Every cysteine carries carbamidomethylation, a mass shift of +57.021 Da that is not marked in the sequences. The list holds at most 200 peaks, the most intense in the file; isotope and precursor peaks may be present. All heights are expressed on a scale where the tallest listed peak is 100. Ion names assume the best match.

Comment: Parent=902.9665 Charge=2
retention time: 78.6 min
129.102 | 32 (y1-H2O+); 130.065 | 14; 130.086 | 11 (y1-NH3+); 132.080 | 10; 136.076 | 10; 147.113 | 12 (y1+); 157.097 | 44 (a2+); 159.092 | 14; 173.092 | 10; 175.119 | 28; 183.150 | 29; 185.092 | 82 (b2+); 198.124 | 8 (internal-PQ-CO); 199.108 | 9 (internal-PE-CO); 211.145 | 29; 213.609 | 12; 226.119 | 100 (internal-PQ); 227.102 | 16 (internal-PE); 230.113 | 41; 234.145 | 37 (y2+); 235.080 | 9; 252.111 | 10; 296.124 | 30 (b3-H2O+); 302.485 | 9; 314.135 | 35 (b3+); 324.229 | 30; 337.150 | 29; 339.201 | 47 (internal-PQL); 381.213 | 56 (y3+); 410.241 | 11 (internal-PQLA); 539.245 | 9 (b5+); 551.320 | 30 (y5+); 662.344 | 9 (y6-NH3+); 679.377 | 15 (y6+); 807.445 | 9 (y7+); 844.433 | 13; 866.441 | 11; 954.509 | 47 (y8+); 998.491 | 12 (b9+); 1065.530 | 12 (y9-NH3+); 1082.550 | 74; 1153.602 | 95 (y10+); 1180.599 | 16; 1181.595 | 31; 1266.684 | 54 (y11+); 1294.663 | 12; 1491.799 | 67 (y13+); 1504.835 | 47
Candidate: SPEPQLAQFQQGLFSK (near certain)
PTMs: none; Monoisotopic mass: 1803.9155 Da; Error: +1.6 ppm; Cleavages seen: 11 of 15; Residues whose order the peaks leave open: S1-P2, P4-Q5, A7-Q8, G12-L13

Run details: organism=Microbacterium sp. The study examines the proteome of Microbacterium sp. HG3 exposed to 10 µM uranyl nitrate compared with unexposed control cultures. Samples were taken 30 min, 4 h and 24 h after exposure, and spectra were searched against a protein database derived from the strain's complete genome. Digestion protease: trypsin. Analysis was carried out on Q Exactive HF.